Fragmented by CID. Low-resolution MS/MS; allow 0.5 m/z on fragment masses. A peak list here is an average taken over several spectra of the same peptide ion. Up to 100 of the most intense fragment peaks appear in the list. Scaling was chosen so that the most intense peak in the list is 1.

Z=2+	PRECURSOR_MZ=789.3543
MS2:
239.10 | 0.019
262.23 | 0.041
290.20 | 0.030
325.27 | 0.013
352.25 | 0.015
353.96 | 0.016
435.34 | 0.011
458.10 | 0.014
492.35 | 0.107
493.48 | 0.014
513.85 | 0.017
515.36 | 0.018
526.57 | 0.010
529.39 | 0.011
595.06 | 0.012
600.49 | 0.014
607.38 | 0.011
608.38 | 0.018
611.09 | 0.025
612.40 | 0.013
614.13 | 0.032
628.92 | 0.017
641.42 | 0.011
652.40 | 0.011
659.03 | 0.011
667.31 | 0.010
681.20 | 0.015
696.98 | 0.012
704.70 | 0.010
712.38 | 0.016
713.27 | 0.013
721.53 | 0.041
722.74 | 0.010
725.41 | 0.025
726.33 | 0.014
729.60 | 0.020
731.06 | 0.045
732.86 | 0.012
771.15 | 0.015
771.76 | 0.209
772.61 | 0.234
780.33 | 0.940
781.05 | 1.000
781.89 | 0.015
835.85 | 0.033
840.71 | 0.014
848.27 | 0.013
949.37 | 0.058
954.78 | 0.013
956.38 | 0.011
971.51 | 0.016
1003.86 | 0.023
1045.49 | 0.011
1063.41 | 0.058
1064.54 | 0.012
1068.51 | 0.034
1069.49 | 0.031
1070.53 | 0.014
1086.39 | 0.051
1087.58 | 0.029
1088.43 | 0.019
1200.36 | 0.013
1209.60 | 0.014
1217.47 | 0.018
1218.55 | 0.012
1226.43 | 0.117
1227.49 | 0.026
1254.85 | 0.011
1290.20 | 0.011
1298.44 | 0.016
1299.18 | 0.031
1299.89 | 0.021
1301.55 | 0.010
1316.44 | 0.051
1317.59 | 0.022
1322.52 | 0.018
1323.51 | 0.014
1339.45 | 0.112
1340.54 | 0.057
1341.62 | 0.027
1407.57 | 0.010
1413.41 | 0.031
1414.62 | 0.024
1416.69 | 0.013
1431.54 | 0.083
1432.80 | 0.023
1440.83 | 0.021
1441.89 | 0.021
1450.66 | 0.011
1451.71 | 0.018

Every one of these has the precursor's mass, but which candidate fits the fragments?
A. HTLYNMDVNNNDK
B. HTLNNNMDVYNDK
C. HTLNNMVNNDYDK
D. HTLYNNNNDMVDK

Candidate D, HTLYNNNNDMVDK.

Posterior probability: 99%
Matched peaks:
- y2+, 262.23
- y4+, 492.35
- y4+ isotope, 493.48
- b5-H2O+, 611.09
- b6-H2O+, 725.41
- parent-H2O++, 780.33
- y8+, 949.37
- y9+, 1063.41
- y9+ isotope, 1064.54
- b9-H2O+, 1068.51
- b9+, 1086.39
- b9+ isotope, 1087.58
- y10+, 1226.43
- y10+ isotope, 1227.49
- b11+, 1316.44
- b11+ isotope, 1317.59
- y11+, 1339.45
- y11+ isotope, 1340.54
- b12-H2O+, 1413.41
- b12+, 1431.54